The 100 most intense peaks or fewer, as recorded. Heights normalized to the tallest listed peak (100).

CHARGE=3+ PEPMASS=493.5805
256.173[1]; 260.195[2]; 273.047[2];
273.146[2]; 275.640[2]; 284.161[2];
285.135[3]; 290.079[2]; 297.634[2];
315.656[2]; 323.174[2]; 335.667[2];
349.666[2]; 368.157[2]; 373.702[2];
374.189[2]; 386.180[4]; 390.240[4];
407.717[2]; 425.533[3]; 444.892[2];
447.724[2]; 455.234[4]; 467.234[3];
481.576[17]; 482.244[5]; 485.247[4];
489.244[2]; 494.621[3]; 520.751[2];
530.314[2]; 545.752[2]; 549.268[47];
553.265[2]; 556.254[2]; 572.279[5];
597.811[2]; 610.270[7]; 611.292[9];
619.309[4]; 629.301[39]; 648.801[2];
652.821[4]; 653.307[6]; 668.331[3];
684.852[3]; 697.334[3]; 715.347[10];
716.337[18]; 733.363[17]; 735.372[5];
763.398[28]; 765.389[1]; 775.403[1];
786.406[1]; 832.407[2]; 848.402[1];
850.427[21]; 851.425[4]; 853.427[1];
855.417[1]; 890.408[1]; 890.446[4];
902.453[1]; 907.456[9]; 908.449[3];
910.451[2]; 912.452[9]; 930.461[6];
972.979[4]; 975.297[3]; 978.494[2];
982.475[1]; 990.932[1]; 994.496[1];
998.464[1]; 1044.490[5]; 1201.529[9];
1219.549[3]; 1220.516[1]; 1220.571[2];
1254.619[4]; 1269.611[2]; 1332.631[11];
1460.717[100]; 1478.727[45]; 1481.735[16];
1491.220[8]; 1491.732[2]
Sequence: FHTVSGSK[hydroxyisobutyryl]C[Carbamidomethyl]EIK
Conf.: high
Other possibilities: none found
PTMs: hydroxyisobutyrylation on K8 and carbamidomethylation on C9; Elemental formula: C64H103N17O21S; Calculated monoisotopic mass: 1477.7235 Da; Mass error: -2.6 ppm; Intensity explained: 50%; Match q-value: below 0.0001; Residues whose order the peaks leave open: F1-H2
Assignments:
260.20 → y2
285.14 → b2
290.08 → internal C[Carbamidomethyl]E
349.67 → b7-18^2
386.18 → b3
467.23 → b4-18
485.25 → b4
545.75 → b9^2
549.27 → y4
572.28 → b5
597.81 → y10^2
610.27 → b10^2
611.29 → b6-18
629.30 → b6
716.34 → b7
763.40 → y5
832.41 → y6-18
850.43 → y6
851.43 → y6 isotope
890.41 → y7-17
907.46 → y7
912.45 → b8-18
930.46 → b8
994.50 → y8
1201.53 → b10-18
1219.55 → b10
1332.63 → b11
1478.73 → p

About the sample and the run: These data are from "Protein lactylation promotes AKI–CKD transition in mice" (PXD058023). The material is from Mus musculus. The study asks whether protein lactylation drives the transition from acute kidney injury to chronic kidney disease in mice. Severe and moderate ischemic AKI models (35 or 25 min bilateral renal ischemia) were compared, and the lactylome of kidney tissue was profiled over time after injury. The digesting enzyme was trypsin. Analysis was carried out on timsTOF Pro. Fragments with a clear isotope pattern were recalculated as singly charged ions.